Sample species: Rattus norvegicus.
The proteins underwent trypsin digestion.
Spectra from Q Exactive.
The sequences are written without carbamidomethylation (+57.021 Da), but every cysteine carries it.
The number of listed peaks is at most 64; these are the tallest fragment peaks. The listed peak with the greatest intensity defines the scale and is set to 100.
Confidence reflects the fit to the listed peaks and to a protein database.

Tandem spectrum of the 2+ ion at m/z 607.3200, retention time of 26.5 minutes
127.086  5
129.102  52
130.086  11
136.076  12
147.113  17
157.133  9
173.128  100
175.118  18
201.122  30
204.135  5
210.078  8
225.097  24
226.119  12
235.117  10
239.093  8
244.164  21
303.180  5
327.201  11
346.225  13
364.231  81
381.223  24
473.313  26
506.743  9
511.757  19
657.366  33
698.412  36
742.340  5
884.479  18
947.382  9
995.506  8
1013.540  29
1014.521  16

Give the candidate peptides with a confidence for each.
TVEGEPQPTKK (90%)

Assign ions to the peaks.
129.102 y1-18 | 130.086 y1-17 | 147.113 y1 | 173.128 a2 | 201.122 b2 | 226.119 int(PQ) | 327.201 int(PTK) | 473.313 y4 | 698.412 y6 | 884.479 y8 | 995.506 y9-18 | 1013.540 y9

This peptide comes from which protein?
1-phosphatidylinositol 3-phosphate 5-kinase (Pikfyve, A0A8I5YBG1), residues 1760 to 1770.